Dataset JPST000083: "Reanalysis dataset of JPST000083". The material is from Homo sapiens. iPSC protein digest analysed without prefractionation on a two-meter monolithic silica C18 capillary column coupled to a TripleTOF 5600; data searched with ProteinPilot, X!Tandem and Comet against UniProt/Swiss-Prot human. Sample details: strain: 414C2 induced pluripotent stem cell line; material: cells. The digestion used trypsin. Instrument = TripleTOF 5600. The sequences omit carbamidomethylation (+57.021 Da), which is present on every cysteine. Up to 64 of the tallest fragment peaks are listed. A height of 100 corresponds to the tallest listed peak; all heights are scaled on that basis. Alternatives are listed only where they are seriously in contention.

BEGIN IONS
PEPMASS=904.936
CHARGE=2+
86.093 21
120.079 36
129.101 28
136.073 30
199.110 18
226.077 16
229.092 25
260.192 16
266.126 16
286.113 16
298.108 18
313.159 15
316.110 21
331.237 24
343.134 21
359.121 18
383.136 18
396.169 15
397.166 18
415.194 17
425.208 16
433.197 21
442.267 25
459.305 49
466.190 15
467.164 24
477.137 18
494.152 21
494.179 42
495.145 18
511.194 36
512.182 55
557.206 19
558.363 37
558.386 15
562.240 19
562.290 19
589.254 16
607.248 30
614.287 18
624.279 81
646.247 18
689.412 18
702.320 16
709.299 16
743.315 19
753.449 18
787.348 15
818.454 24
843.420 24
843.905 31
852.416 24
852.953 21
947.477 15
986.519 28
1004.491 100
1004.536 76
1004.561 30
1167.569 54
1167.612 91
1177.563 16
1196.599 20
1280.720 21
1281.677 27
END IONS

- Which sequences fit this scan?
  1) EGGGNNLYGEEMVQALK: very high

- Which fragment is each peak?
  m/z 129.101: y1-H2O+
m/z 136.073: imm Y
m/z 229.092: int. GGN
m/z 260.192: y2+
m/z 286.113: int. GNN
m/z 331.237: y3+
m/z 343.134: int. GGNN
m/z 442.267: y4-NH3+
m/z 511.194: b6-H2O+
m/z 512.182: b6-NH3+
m/z 558.363: y5+
m/z 624.279: b7-H2O+
m/z 689.412: y6+
m/z 787.348: b8-H2O+
m/z 818.454: y7+
m/z 947.477: y8+
m/z 1004.491: y9+
m/z 1167.569: y10+

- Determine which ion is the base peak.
  The peak at m/z 1004.491 belongs to y9+, i.e. the last 9 residues (GEEMVQALK), charge 1+.